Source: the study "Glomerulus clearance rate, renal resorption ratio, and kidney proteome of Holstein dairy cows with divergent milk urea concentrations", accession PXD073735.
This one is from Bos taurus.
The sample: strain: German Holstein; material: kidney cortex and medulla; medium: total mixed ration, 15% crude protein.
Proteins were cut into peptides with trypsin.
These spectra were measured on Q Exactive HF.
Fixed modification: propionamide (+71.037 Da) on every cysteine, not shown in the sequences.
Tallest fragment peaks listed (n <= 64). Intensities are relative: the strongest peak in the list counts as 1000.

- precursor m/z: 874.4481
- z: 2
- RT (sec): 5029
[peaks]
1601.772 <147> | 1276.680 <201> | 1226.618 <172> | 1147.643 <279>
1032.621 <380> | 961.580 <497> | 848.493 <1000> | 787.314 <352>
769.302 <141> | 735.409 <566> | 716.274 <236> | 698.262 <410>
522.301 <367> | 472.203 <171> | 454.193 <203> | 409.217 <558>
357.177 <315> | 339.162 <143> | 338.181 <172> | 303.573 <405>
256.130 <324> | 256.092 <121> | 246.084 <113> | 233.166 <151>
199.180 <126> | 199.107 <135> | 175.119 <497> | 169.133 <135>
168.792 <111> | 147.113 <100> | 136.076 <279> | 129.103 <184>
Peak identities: y1 +R at 175.119; y2 +Y at 338.181; y3 +A at 409.217; y4 +L at 522.301; y6 +NV at 735.409; y7 +I at 848.493; y8 +I at 961.580; y9 +A at 1032.621; y10 +D at 1147.643; y11 +E at 1276.680; b2 +[Formyl]-GL at 199.107; b3 +G at 256.130; b4 +T at 357.177; b5 +D at 472.203; b7 +ED at 716.274; b8 +A at 787.314; b4-H2O at 339.162; b5-H2O at 454.193; b7-H2O at 698.262; b8-H2O at 769.302; imm(Y) at 136.076
Possible identities:
* [Formyl]-GLGTDEDAIINVLAYR: probable
Mods: formylation on the N-terminus; Calculated monoisotopic mass: 1746.8788 Da; Error: +1.6 ppm; Matched intensity: 80%; Observed mass: 1746.882 Da; Order taken from the database: G1-L2, N11-V12